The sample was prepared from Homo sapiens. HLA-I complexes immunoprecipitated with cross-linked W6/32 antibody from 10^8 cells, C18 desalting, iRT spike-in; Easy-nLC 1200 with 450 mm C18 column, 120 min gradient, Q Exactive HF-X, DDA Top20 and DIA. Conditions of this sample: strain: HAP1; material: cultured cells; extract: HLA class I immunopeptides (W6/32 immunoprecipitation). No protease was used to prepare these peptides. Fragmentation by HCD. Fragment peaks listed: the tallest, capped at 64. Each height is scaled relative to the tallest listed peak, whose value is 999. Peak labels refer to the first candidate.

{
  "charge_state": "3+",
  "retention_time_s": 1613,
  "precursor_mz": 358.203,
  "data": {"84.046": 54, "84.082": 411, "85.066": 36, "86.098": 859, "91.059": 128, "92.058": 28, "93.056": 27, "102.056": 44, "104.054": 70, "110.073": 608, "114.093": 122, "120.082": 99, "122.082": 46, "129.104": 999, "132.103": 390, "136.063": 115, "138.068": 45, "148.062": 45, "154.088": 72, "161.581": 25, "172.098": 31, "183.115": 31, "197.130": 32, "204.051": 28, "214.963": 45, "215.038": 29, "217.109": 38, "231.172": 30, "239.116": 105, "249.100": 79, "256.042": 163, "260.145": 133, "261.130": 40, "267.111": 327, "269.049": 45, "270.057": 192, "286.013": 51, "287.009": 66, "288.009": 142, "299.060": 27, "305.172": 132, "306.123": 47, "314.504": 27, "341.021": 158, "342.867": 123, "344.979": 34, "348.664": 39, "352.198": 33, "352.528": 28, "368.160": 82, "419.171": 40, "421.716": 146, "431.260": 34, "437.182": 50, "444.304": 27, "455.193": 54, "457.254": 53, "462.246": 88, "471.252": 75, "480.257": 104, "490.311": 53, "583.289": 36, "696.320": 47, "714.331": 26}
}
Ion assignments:
immonium E-H2O	84.046
immonium K-NH3	84.082
immonium L/I	86.098
immonium E	102.056
immonium M	104.054
immonium H	110.073
y1-H2O	114.093
y1	132.103
y2	231.172
a2	239.116
b2-H2O	249.100
int. KM	260.145
b2	267.111
b6-H2O^2	348.664
precursor-H2O^3	352.198
precursor-NH3^3	352.528
b3	368.160
b7^2	421.716
b4-H2O	437.182
b4	455.193
b8-H2O^2	462.246
b8^2	471.252
y4	490.311
b5	583.289
b6-H2O	696.320
b6	714.331
Ranking:
  HETSKMKVL 0.99
Mods: none
Chemical formula: C46H81N13O14S
Theoretical neutral mass: 1071.5747 Da
Explained intensity: 54%